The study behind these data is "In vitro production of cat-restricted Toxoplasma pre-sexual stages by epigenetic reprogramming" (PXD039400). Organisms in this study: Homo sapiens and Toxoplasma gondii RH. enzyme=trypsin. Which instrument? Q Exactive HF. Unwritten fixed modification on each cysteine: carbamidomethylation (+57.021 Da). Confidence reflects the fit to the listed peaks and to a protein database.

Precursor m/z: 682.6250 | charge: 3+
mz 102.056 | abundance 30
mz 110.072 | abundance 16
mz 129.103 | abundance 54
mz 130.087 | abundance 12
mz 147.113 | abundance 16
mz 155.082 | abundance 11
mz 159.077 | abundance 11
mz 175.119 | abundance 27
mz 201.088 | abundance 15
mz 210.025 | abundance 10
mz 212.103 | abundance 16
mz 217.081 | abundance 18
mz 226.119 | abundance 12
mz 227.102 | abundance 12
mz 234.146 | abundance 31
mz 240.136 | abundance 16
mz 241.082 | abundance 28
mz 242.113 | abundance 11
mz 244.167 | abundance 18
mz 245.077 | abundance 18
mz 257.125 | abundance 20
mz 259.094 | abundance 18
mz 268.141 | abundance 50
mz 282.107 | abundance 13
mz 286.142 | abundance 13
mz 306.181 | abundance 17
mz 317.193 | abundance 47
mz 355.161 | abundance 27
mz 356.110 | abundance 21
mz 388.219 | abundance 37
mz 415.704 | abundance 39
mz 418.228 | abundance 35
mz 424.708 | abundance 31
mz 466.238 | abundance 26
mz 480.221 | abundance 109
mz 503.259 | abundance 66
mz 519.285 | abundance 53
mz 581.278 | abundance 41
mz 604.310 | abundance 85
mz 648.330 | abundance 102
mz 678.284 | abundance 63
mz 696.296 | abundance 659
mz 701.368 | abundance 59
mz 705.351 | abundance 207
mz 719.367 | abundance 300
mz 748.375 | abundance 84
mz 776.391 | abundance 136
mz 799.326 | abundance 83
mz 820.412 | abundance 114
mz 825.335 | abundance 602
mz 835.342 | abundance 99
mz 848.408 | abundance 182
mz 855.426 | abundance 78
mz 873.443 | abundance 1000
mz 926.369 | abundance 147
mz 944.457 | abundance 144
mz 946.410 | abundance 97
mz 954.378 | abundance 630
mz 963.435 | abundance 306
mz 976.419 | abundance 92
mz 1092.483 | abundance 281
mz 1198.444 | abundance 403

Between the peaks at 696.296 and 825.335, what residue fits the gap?
Peak-to-peak difference 129.039; matches glutamate (E), residue mass 129.043.

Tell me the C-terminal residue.
The residue is lysine (K).

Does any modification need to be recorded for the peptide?
Yes, it bears cyclisation to pyroglutamate on the N-terminus.

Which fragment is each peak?
147.113 [y1]; 234.146 [y2]; 519.285 [y4]; 648.330 [y5]; 719.367 [y6]; 848.408 [y7]; 424.708 [y7++]; 963.435 [y8]; 1092.483 [y9]; 268.141 [b2]; 480.221 [b4]; 696.296 [b6]; 825.335 [b7]; 954.378 [b8]; 1198.444 [b10]; 129.103 [y1-H2O]; 130.087 [y1-NH3]; 415.704 [y7-H2O++]; 946.410 [y8-NH3]; 678.284 [b6-H2O]; 201.088 [EA internal]; 217.081 [DT internal]; 241.082 [EE-H2O internal]; 245.077 [DE internal]; 259.094 [EE internal]; 102.056 [immonium E]

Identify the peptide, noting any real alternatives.
[Gln->pyro-Glu]-QRPDTDEEEDEAERESK
Confidence: confident
Looks chimeric with: ANAEPEQGAGSSAPATTADAAR (3+), giving 175.119 [y1]; 257.125 [b3]; 317.193 [y3]; 503.259 [y5]; 705.351 [y7]; 776.391 [y8]; 873.443 [y9]